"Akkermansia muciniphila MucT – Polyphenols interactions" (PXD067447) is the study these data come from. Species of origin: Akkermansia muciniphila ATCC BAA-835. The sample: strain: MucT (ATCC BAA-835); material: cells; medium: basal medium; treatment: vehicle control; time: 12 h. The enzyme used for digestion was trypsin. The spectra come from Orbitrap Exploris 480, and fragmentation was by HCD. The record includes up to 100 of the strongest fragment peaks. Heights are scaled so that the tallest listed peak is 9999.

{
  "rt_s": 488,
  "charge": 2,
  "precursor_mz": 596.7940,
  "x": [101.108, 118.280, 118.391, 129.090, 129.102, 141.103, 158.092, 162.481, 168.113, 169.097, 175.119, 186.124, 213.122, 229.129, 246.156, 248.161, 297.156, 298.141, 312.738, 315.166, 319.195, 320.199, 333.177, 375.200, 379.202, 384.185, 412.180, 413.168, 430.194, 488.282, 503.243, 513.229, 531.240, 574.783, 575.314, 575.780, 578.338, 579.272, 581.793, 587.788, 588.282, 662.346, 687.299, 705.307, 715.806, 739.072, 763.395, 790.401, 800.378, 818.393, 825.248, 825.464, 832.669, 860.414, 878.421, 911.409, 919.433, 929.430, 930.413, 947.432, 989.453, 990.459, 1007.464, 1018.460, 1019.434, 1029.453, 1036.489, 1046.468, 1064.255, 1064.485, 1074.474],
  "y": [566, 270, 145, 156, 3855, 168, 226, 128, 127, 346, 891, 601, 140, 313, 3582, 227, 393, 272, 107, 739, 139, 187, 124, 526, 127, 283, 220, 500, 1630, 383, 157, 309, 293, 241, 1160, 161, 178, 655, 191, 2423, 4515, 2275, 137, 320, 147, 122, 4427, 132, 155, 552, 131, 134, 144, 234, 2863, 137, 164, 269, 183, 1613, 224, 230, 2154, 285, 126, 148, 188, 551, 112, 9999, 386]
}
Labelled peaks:
- 175.119: y1
- 246.156: y2
- 375.200: y3
- 488.282: y4
- 575.314: y5
- 662.346: y6
- 763.395: y7
- 878.421: y8
- 1007.464: y9
- 1064.485: y10
- 186.124: b2
- 315.166: b3
- 430.194: b4
- 531.240: b5
- 705.307: b7
- 818.393: b8
- 947.432: b9
- 1018.460: b10
- 158.092: y1-NH3
- 229.129: y2-NH3
- 860.414: y8-H2O
- 989.453: y9-H2O
- 1046.468: y10-H2O
- 168.113: b2-H2O
- 169.097: b2-NH3
- 297.156: b3-H2O
- 298.141: b3-NH3
- 412.180: b4-H2O
- 413.168: b4-NH3
- 513.229: b5-H2O
- 687.299: b7-H2O
- 800.378: b8-H2O
- 929.430: b9-H2O
- 930.413: b9-NH3
- 101.108: a1
- 503.243: a5
- 919.433: a9
- 587.788: p-H2O++
- 588.282: p-NH3++
- 990.459: y9-H2O isotope
Matches: {"KGEDTSSIEAR": "99%"}
Modifications: none | Theoretical neutral mass: 1191.5731 Da | From protein: Serine--tRNA ligase (serS, B2UPP6) | Order not shown by the fragments: none